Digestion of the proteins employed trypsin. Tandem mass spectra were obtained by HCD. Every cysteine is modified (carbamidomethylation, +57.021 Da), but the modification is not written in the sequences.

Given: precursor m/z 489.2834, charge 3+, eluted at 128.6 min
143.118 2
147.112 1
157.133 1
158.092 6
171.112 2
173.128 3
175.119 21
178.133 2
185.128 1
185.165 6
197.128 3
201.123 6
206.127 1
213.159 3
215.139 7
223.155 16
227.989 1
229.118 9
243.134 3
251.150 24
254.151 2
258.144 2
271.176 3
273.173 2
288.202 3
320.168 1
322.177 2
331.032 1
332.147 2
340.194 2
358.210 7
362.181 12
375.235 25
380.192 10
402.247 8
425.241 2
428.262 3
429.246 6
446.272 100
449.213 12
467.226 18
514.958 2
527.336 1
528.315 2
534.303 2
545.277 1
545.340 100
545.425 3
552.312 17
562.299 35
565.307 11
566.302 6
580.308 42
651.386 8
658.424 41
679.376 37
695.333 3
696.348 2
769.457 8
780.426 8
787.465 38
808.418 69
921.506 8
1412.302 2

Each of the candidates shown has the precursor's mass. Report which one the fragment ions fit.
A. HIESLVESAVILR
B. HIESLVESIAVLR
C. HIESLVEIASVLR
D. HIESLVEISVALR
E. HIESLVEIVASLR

Answer: E (HIESLVEIVASLR). Compare the matched b and y ions: 11 for A, 11 for B, 14 for C, 14 for D and 16 for E.

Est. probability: 0.99
Ions assigned: 143.118 (int VA-CO) | 158.092 (y1-NH3) | 171.112 (int VA) | 173.128 (int SL-CO) | 175.119 (y1) | 185.165 (int LV-CO) | 201.123 (int SL) | 213.159 (int LV) | 215.139 (int IE-CO) | 223.155 (a2) | 229.118 (int VE) | 243.134 (int IE) | 251.150 (b2) | 258.144 (int VAS) | 271.176 (y2-NH3) | 273.173 (y5++) | 288.202 (y2) | 340.194 (b6++) | 358.210 (y3-NH3) | 362.181 (b3-H2O) | 375.235 (y3) | 380.192 (b3) | 428.262 (y4-H2O) | 429.246 (y4-NH3) | 446.272 (y4) | 449.213 (b4-H2O) | 467.226 (b4) | 528.315 (y5-NH3) | 545.340 (y5) | 552.312 (a5) | 562.299 (b5-H2O) | 580.308 (b5) | 651.386 (a6) | 658.424 (y6) | 679.376 (b6) | 769.457 (y7-H2O) | 780.426 (a7) | 787.465 (y7) | 808.418 (b7) | 921.506 (b8)